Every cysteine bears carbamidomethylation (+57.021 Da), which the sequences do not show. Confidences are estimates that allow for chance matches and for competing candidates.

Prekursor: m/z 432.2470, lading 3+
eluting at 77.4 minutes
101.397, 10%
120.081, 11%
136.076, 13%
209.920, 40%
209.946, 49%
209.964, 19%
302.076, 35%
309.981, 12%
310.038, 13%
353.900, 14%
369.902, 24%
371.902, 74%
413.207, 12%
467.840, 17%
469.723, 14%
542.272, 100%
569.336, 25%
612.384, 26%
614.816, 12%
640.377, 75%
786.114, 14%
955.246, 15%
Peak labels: immonium F 120.081; immonium Y 136.076; y4 542.272; b5 569.336; a6 612.384; b6 640.377
Candidate: RLIEGALGYFR
Estimated confidence: highly likely
Formula: C60H95N17O15
Theoretical neutral mass: 1293.7194 Da
Error: -0.1 ppm
Bond coverage: 3 of 10
Residues the ladder does not order: R1-G5, G8-R11

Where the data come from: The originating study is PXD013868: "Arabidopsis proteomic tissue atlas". The sample was taken from Arabidopsis thaliana. Digestion enzyme: trypsin. Mass spectrometer Q Exactive HF, fragmentation HCD.